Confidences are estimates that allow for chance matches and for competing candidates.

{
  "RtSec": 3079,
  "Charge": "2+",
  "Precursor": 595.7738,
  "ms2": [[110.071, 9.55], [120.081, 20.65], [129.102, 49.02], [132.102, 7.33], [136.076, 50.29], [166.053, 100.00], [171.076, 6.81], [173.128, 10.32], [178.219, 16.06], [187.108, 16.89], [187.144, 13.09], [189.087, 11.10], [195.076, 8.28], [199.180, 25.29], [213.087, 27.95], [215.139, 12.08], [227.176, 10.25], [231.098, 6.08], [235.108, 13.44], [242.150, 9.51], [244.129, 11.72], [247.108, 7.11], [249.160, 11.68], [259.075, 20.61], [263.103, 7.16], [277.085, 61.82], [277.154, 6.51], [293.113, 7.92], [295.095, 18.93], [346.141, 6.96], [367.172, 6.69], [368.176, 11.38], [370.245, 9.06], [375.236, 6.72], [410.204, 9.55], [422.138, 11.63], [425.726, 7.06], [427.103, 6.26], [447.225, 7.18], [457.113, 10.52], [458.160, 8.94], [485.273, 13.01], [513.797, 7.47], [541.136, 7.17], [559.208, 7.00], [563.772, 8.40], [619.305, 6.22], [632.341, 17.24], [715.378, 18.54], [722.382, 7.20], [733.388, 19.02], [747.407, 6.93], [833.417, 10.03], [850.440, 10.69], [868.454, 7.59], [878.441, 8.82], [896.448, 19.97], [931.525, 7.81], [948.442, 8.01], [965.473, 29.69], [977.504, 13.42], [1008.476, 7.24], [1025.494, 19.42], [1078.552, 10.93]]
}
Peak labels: 120.081: immonium F, 136.076: immonium Y, 166.053: y1+, 231.098: y2-CH4SO+, 235.108: int DF-CO, 242.150: int QL, 263.103: int DF, 277.085: y2-H2O+, 293.113: int YE, 295.095: y2+, 370.245: b3+, 458.160: y3+, 485.273: b4+, 559.208: y4+, 563.772: p-CH4SO++, 632.341: b5+, 715.378: b6-H2O+, 733.388: b6+, 868.454: a7+, 878.441: b7-H2O+, 896.448: b7+, 1008.476: b8-NH3+, 1025.494: b8+
Sequence: KQLDFTYEM[+15.9949], probability 99%
Modified residues: oxidation on M9 | Theoretical neutral mass: 1189.5325 Da | Intensity explained: 48% | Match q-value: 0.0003 | Neutral mass: 1189.533 Da

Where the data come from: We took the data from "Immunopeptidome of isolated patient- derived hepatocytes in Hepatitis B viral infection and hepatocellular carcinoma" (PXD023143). Sample species: Homo sapiens. Recorded for this sample: extract: HLA-I bound peptides (immunoprecipitation). The analysis was done without digesting the sample with a protease. These are HCD spectra acquired on Orbitrap Fusion Lumos.